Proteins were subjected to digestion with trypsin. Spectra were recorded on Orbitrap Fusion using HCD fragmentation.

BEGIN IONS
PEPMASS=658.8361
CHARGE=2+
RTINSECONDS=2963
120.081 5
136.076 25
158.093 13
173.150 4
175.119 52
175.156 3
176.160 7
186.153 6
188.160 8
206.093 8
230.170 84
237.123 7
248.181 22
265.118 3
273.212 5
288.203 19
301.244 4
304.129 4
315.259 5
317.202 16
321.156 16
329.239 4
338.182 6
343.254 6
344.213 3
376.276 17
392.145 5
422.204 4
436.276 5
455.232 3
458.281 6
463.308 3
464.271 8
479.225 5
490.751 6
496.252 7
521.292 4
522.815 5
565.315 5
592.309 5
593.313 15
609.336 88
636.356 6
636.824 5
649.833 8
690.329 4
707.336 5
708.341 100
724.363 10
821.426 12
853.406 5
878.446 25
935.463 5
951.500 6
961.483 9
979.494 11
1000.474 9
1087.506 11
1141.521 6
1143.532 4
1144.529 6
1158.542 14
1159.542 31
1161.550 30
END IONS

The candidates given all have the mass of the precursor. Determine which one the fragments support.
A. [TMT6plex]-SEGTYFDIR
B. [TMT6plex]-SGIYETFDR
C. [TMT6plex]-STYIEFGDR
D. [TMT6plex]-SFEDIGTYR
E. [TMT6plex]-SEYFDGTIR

Answer D: [TMT6plex]-SFEDIGTYR. For the b and y ions, the match counts are 4 for A, 3 for B, 3 for C, 14 for D and 4 for E.

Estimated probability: 99%
Explained peaks: [(120.08, "imm. F"), (136.08, "imm. Y"), (158.09, "y1-NH3"), (175.12, "y1"), (230.17, "cleaved tag"), (237.12, "int(TY-CO)"), (265.12, "int(TY)"), (317.20, "b1"), (321.16, "y2-NH3"), (338.18, "y2"), (392.15, "int(FED)"), (422.20, "y3-NH3"), (436.28, "a2"), (464.27, "b2"), (479.23, "y4-NH3"), (496.25, "y4"), (565.32, "a3"), (592.31, "y5-NH3"), (593.31, "b3"), (609.34, "y5"), (649.83, "precursor-H2O 2+"), (690.33, "b4-H2O"), (707.34, "y6-NH3"), (708.34, "b4"), (724.36, "y6"), (821.43, "b5"), (853.41, "y7"), (878.45, "b6"), (951.50, "a7"), (961.48, "b7-H2O"), (979.49, "b7"), (1000.47, "y8")]